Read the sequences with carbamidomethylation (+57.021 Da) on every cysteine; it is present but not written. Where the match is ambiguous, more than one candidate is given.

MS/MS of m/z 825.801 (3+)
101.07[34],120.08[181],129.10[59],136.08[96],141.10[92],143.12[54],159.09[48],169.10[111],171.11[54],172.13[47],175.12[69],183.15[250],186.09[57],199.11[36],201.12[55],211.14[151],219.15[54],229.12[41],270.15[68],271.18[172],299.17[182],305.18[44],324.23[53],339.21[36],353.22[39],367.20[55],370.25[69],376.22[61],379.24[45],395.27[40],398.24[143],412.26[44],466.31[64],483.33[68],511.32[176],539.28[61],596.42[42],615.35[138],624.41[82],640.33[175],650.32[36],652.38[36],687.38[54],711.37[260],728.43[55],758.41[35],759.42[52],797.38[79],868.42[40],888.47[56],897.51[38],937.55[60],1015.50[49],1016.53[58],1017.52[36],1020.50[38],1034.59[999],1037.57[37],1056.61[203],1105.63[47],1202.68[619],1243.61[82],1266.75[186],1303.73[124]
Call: AGGIVLLGSFSAVTPAPLLATYAGTK
Probability correct: 0.99
Elemental formula: C115H187N27O33
Bonds covered: 15 of 25
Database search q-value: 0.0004
Protein: Short-chain dehydrogenase, putative (Tb05.30H13.140, Q57VE2)
Position in protein: 176-201
Organism: Trypanosoma brucei
Neutral mass: 2474.381 Da
Marked peaks: {"a2": 101.07, "immonium F": 120.08, "y1-H2O": 129.10, "immonium Y": 136.08, "internal-PA-CO": 141.10, "internal-GI-CO": 143.12, "internal-PA": 169.10, "internal-GI": 171.11, "internal-PL-CO": 183.15, "b3": 186.09, "internal-TP": 199.11, "internal-VT": 201.12, "internal-PL": 211.14, "y5++": 270.15, "a4": 271.18, "b4": 299.17, "y3": 305.18, "internal-PLL": 324.23, "internal-TPAP": 367.20, "a5": 370.25, "y4": 376.22, "internal-PAPL": 379.24, "internal-APLL": 395.27, "b5": 398.24, "a6": 483.33, "b6": 511.32, "y5": 539.28, "a7": 596.42, "b7": 624.41, "y6": 640.33, "y7": 711.37, "y9": 937.55, "y10": 1034.59, "y11": 1105.63, "y12": 1202.68, "y13": 1303.73}

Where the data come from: The sample analysed here came from Trypanosoma brucei. Conditions of this sample: material: cells; time: bloodstream form. Protein cleavage by trypsin. The data come from Q Exactive. The software merged each recognised isotope cluster into one peak at charge 1.